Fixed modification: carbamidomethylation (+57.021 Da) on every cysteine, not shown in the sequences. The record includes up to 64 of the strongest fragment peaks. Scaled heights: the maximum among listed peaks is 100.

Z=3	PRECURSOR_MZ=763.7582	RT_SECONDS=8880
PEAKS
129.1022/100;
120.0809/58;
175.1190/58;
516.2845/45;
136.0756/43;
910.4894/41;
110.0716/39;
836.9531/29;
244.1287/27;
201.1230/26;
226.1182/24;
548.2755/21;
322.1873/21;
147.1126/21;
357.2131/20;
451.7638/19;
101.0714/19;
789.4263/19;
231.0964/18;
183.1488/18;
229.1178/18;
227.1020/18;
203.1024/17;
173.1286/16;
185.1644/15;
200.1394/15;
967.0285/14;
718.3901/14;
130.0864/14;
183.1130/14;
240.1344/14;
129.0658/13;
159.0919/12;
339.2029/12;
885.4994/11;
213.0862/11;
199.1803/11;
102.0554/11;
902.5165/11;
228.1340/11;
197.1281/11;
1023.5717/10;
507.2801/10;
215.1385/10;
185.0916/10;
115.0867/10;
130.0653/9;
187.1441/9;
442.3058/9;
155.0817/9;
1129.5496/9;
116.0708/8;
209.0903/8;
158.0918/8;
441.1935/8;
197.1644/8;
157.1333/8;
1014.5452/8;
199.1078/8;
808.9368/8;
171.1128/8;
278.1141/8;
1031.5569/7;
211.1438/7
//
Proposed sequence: KDLLFGSIVAVDEPTRPIYR
Probability: 90%
PTMs: none; Error: -0.0 ppm; Protein: Chondroitin sulfate proteoglycan 4 (CSPG4, Q6UVK1)
What each peak is: {"175.12": "y1", "902.52": "y7", "451.76": "y7²⁺", "1031.56": "y8", "516.28": "y8²⁺", "836.95": "y15²⁺", "910.49": "y16²⁺", "967.03": "y17²⁺", "1023.57": "y18²⁺", "244.13": "b2", "357.21": "b3", "158.09": "y1-NH3", "885.50": "y7-NH3", "507.28": "y8-H2O²⁺", "226.12": "b2-H2O", "227.10": "b2-NH3", "339.20": "b3-H2O", "171.11": "VA internal", "173.13": "SI-CO internal", "183.11": "SI-H2O internal", "183.15": "PI-CO internal", "199.11": "PT internal", "201.12": "SI internal", "211.14": "PI internal", "229.12": "DL internal", "102.06": "imm(E)", "120.08": "imm(F)", "136.08": "imm(Y)"}

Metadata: The origin of the sample is Homo sapiens. Cleavage enzyme: trypsin. The peptide ions were fragmented by HCD.